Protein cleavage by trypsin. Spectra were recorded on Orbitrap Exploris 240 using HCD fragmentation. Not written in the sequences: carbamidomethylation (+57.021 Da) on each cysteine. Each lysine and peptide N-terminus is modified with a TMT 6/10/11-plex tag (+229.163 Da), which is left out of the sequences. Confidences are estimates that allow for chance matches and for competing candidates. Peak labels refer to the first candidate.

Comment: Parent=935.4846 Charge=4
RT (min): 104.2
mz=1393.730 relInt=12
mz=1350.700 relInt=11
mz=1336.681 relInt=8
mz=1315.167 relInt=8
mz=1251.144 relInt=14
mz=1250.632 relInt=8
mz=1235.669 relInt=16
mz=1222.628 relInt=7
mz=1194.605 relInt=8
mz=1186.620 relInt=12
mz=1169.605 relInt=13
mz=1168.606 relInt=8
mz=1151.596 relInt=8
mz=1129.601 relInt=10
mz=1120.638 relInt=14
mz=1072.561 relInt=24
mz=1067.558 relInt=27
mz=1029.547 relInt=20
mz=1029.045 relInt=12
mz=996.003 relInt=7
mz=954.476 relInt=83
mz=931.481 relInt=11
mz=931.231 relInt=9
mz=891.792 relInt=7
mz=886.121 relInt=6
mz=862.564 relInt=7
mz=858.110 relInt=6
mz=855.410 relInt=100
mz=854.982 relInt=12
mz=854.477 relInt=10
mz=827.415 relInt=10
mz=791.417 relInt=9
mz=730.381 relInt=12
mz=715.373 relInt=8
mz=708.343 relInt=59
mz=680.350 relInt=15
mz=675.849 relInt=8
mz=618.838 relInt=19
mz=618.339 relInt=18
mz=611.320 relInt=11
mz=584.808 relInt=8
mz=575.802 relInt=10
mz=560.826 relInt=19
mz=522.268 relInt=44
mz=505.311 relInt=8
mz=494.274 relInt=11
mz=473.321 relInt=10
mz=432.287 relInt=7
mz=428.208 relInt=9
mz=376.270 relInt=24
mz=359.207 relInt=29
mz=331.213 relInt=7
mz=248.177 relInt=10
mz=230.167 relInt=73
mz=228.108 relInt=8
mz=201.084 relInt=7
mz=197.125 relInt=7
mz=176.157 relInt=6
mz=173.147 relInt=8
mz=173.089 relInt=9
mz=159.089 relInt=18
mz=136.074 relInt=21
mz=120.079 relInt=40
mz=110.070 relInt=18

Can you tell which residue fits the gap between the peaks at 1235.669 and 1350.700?
A residue mass of 115.027, that of aspartate (D), matches the observed gap of 115.031.

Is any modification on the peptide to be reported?
None to report.

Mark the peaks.
Imm-F	120.08
Imm-Y	136.07
Imm-W	159.09
internal-TA	173.09
internal-AE	201.08
intact tag	230.17
a1	331.21
b1	359.21
y1	376.27
internal-AENL	428.21
a2	494.27
y2	505.31
b2	522.27
y5(2+)	560.83
y6(2+)	618.34
y6(2+) 13C	618.84
y7(2+)	675.85
a3	680.35
b3	708.34
y11(3+)	715.37
a4	827.42
y8(2+)	854.48
y8(2+) 13C	854.98
b4	855.41
y3	862.56
precursor-NH3(4+)	931.23
precursor-NH3(4+) 13C	931.48
b5	954.48
y10(2+)	1029.05
y10(2+) 13C	1029.55
b6	1067.56
y11(2+)	1072.56
y5	1120.64
b7	1168.61
y6	1235.67
y14(2+)	1250.63
y14(2+) 13C	1251.14
y16(2+)	1336.68
y7	1350.70

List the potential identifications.
EYWFVLTAENLSWYKDDEEKEK [0.99]

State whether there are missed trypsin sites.
2, namely after K15 and K20.

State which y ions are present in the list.
y1, y2, y3, y5, y6, y7, y8, y10, y11, y14 and y16.